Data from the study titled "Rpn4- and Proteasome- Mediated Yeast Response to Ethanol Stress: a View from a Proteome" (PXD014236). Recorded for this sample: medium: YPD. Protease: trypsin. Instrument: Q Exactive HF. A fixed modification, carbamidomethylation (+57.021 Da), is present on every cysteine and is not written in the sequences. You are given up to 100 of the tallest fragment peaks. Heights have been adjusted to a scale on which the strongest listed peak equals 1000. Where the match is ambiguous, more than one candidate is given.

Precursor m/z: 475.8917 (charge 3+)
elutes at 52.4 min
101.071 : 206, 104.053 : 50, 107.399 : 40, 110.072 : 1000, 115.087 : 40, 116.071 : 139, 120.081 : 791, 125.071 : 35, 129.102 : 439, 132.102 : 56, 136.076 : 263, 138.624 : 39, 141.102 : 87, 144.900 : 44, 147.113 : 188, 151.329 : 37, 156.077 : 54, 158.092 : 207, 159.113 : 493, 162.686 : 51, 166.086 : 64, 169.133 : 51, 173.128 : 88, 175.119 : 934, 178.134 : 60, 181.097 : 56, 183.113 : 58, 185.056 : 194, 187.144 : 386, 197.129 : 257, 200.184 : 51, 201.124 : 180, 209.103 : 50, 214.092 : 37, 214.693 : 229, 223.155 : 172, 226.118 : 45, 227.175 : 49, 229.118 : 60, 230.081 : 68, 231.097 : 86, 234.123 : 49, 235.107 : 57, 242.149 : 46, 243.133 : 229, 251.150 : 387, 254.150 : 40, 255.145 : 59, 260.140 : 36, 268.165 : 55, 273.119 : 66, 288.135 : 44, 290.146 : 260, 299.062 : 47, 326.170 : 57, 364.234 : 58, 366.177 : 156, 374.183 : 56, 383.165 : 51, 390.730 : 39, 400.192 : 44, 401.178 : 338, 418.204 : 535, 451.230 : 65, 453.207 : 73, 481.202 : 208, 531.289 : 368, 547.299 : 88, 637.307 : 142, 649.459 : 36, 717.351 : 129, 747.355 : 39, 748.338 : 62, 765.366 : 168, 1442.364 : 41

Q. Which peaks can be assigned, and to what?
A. 175.119 y1 +R, 290.146 y2 +D, 418.204 y3 +Q, 531.289 y4 +L, 717.351 y6 +GE, 481.202 b4, 158.092 y1-NH3, 273.119 y2-NH3, 400.192 y3-H2O, 401.178 y3-NH3, 453.207 a4, 364.234 int(LHL), 366.177 int(DLH), 101.071 imm(Q), 110.072 imm(H)

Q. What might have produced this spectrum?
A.
#1 DDLHLDGELQDR, 0.98

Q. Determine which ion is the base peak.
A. m/z 110.072 is assigned as imm(H), that is, the immonium ion of histidine.

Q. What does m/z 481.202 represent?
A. At m/z 481.202 the ion is b4, which denotes the first 4 residues (DDLH), charge 1+.

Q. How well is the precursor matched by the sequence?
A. A theoretical m/z of 475.8917 puts the error at +0.1 ppm.

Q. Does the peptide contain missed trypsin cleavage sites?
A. No missed cleavages.